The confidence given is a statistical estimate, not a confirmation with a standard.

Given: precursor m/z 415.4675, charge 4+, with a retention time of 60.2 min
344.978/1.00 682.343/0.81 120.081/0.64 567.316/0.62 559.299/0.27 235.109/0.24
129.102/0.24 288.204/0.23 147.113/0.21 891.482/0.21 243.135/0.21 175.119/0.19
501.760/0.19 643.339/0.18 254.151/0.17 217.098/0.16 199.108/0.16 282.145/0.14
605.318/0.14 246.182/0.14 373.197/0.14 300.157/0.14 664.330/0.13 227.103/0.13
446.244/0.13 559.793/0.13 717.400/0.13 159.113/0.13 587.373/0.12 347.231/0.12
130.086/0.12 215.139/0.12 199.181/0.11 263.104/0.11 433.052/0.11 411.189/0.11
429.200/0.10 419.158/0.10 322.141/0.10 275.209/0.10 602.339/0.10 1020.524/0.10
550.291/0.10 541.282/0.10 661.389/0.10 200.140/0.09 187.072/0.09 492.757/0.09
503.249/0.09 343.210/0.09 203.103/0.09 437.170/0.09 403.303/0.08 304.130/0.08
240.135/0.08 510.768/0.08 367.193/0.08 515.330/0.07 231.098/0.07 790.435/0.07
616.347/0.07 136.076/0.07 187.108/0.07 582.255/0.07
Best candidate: EGLELPETEEEKKK
Confidence in the match: 0.99
Mods: none
Elemental formula: C71H119N17O28
Calculated monoisotopic mass: 1657.8410 Da
Bonds covered: 11 of 13
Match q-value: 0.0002
From protein: Heat shock protein 90 (hsp-90, Q18688)
Location: 517-530
Species: Caenorhabditis elegans
Precursor neutral mass: 1657.841 Da
Residues the ladder does not order: E1-G2
Ion assignments:
y1: 147.113
y2: 275.209
y3: 403.303
y5: 661.389
y6: 790.435
y7: 891.482
y7^2+: 446.244
y8: 1020.524
y8^2+: 510.768
y9^3+: 373.197
b2: 187.072
b3: 300.157
b4: 429.200
y1-18: 129.102
y1-17: 130.086
y8-18^2+: 501.760
y9-18^2+: 550.291
b3-18: 282.145
b4-18: 411.189

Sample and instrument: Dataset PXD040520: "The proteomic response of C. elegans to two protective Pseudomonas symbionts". Source organism: Caenorhabditis elegans. The sample: material: whole body; genotype: wild type; treatment: Pseudomonas lurida MYb11; time: 12 h post L4 (young adult); medium: peptone-free medium plates. Cleaved with trypsin. For these measurements the instrument was Orbitrap Fusion Lumos and fragmentation was done by HCD.